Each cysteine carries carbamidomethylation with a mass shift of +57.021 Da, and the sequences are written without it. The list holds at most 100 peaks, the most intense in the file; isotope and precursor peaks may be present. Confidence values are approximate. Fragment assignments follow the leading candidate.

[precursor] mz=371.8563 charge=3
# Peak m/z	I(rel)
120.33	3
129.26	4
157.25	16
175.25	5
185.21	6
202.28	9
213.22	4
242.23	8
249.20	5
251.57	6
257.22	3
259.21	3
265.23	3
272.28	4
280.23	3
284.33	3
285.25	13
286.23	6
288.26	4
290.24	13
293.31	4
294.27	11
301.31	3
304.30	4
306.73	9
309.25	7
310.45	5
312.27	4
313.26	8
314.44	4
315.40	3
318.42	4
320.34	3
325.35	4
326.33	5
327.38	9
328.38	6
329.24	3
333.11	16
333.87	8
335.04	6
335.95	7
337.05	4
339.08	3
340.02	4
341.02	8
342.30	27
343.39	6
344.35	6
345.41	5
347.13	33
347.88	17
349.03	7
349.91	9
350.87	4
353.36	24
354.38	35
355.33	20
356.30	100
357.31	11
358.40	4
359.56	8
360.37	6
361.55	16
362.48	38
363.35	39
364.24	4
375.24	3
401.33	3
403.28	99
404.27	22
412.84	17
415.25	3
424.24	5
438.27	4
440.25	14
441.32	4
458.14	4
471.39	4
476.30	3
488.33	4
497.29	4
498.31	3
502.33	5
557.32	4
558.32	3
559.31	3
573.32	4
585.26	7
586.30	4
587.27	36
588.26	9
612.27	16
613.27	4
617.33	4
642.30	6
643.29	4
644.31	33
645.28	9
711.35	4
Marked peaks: y1 +R at 175.25 | y2 +D at 290.24 | y3 +L at 403.28 | y3++ at 202.28 | y4 +V at 502.33 | y5 +D at 617.33 | b2 +RQ at 285.25 | b4 +PD at 497.29 | b5 +D at 612.27 | b5++ at 306.73 | b6 +V at 711.35 | b6++ at 356.30 | b7++ +L at 412.84 | y1-H2O at 157.25 | a3 at 354.38 | y3 isotope at 404.27 | b5 isotope at 613.27
Candidate sequences: {"RQPDDVLDR": "very strong"}
Modified residues: none; Molecular formula: C45H76N16O17; Intensity explained: 36%; Backbone bonds with an ion: 6 of 8; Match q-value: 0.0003; Observed mass: 1112.547 Da; Order taken from the database: R1-Q2, P3-D4

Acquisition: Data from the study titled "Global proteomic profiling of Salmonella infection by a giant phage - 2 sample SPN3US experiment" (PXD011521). Proteolytic enzyme: trypsin. Data acquired on LTQ Orbitrap Velos. The fragment scans are low resolution (about ±0.5 m/z).